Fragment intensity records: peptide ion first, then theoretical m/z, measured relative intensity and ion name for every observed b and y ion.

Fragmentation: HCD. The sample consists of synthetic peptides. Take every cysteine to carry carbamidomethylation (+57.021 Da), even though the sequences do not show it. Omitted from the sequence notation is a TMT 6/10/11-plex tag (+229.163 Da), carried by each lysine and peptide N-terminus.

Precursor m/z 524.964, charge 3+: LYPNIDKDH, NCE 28
156.077[37] "y1"
271.104[13] "y2"
314.684[17] "y3^2"
343.254[9] "b1"
372.198[14] "y4^2"
428.740[12] "y5^2"
506.318[46] "b2"
534.288[13] "y7^2"
615.819[6] "y8^2"
628.362[11] "y3"
651.895[30] "b7^2"
709.408[100] "b8^2"
717.413[39] "b4"
743.389[23] "y4"
830.497[4] "b5"
856.473[4] "y5"
945.524[11] "b6"
970.516[2] "y6"
1067.568[1] "y7"

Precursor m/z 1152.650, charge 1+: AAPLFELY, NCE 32
295.165[4] "y2"
301.207[41] "b1"
372.244[100] "b2"
469.297[13] "b3"
582.381[36] "b4"
729.450[26] "b5"
781.413[4] "y6"
852.450[4] "y7"
858.492[40] "b6"
971.576[7] "b7"

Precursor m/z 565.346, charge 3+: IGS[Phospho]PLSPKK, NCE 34
343.254[6] "b1"
376.276[4] "y1"
400.276[3] "b2"
415.797[29] "y3^2"
459.313[23] "y4^2"
515.855[1] "y5^2"
564.381[100] "y6^2"
567.274[2] "b3"
659.880[1] "b8^2"
676.391[1] "y8^2"
777.411[2] "b5"
830.586[3] "y3"
917.618[2] "y4"

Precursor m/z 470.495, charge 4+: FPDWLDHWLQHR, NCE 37
175.119[26] "y1"
312.178[18] "y2"
370.204[2] "y5^2"
377.239[100] "b1"
438.733[27] "y6^2"
440.236[22] "y3"
474.291[1] "b2"
496.246[12] "y7^2"
552.789[12] "y8^2"
553.320[42] "y4"
570.787[2] "b7^2"
589.318[83] "b3"
645.828[5] "y9^2"
703.342[2] "y10^2"
739.400[57] "y5"
775.398[9] "b4"
876.459[7] "y6"
991.486[7] "y7"
1003.509[4] "b6"
1104.570[1] "y8"

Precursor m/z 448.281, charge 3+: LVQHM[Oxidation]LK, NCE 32
343.254[13] "b1"
354.224[61] "b4^2"
376.276[58] "y1"
387.231[13] "y4^2"
427.741[20] "b5^2"
442.323[26] "b2"
484.283[2] "b6^2"
489.360[72] "y2"
570.381[100] "b3"
636.395[16] "y3"
707.440[10] "b4"